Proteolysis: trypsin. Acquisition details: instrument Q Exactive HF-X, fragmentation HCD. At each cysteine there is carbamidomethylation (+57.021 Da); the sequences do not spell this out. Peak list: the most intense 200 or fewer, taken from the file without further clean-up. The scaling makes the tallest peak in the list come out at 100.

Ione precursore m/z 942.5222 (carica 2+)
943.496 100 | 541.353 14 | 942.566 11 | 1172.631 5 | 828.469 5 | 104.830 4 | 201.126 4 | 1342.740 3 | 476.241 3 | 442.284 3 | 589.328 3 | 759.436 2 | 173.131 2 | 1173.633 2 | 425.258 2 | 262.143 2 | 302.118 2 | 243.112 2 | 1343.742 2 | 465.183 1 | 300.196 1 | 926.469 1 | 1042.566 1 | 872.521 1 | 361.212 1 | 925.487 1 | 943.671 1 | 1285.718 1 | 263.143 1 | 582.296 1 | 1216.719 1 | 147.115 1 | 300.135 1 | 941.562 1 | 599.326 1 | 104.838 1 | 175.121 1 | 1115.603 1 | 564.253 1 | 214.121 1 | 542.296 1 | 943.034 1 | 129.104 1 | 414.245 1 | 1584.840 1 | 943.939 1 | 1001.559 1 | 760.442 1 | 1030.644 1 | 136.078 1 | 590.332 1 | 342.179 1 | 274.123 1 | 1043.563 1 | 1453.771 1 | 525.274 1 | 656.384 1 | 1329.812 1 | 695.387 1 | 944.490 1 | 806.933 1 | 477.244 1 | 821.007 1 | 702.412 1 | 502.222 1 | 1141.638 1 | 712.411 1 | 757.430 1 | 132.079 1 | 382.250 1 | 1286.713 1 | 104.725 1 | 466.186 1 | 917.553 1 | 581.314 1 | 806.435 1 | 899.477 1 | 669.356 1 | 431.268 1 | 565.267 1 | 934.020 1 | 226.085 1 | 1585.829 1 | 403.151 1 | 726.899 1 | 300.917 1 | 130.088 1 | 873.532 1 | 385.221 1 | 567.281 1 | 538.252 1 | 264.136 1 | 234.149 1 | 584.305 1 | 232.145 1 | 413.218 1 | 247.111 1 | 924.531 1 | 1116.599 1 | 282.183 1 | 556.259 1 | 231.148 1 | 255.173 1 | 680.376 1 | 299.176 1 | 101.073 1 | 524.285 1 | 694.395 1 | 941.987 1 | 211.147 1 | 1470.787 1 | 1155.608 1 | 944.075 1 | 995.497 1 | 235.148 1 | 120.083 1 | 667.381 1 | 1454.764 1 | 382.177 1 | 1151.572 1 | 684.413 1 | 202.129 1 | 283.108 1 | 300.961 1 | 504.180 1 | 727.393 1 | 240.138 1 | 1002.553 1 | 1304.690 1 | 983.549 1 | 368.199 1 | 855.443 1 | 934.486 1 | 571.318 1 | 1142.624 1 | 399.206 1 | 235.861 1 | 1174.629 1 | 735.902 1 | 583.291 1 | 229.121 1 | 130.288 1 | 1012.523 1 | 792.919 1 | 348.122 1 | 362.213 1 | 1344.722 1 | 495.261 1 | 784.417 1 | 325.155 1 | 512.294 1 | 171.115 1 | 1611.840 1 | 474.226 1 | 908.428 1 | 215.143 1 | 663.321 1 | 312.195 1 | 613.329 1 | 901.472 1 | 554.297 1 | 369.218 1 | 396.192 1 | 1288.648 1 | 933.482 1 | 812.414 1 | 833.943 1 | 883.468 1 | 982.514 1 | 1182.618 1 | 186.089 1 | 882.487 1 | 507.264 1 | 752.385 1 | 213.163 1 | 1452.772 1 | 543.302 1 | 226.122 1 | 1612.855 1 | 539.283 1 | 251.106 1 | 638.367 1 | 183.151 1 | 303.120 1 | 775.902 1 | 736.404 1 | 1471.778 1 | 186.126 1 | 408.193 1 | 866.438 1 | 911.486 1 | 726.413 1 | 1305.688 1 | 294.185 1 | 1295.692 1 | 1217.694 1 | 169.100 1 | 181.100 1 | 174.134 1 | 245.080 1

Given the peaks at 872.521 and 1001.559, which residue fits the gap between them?
Subtraction gives 129.038, which matches the residue mass of glutamate (E) (129.043).

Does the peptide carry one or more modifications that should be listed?
No, none to report.

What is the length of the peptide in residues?
A total of 18 residues.

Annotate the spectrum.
[(147.115, "y1"), (262.143, "y2"), (361.212, "y3"), (476.241, "y4"), (589.328, "y5"), (702.412, "y6"), (759.436, "y7"), (872.521, "y8"), (1001.559, "y9"), (1115.603, "y10"), (1172.631, "y11"), (1285.718, "y12"), (1342.740, "y13"), (1470.787, "y14"), (735.902, "y14++"), (1584.840, "y15"), (792.919, "y15++"), (201.126, "b2"), (300.196, "b3"), (414.245, "b4"), (542.296, "b5"), (599.326, "b6"), (712.411, "b7"), (883.468, "b9"), (1012.523, "b10"), (1182.618, "b12"), (129.104, "y1-H2O"), (130.088, "y1-NH3"), (571.318, "y5-H2O"), (983.549, "y9-H2O"), (1155.608, "y11-NH3"), (1453.771, "y14-NH3"), (726.899, "y14-H2O++"), (784.417, "y15-NH3++"), (833.943, "y16-NH3++"), (282.183, "b3-H2O"), (524.285, "b5-H2O"), (525.274, "b5-NH3"), (581.314, "b6-H2O"), (582.296, "b6-NH3"), (694.395, "b7-H2O"), (695.387, "b7-NH3"), (995.497, "b10-NH3"), (173.131, "a2"), (684.413, "a7"), (299.176, "internal QGI"), (300.135, "internal NQG"), (342.179, "internal VNQ"), (399.206, "internal VNQG"), (413.218, "internal NQGI"), (101.073, "imm Q"), (174.134, "a2 isotope"), (202.129, "b2 isotope"), (362.213, "y3 isotope"), (477.244, "y4 isotope"), (543.302, "b5 isotope"), (590.332, "y5 isotope"), (736.404, "y14++ isotope"), (760.442, "y7 isotope"), (1116.599, "y10 isotope"), (1173.633, "y11 isotope"), (1174.629, "y11 2nd isotope"), (1286.713, "y12 isotope"), (1343.742, "y13 isotope"), (1454.764, "y14-NH3 isotope"), (1471.778, "y14 isotope")]

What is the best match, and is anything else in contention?
SLVNQGIGNELGIIDVDK 0.99

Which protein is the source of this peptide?
L-lactate dehydrogenase (ldh, A0A2X0QQL6, Brochothrix thermosphacta), residues 26 to 43.

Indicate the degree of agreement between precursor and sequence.
The mass error is +15.8 ppm, as the calculated m/z is 942.5073.

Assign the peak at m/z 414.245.
m/z 414.245 is due to b4, that is, the first 4 residues (SLVN), charge 1+.

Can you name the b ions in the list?
b2, b3, b4, b5, b6, b7, b9, b10 and b12.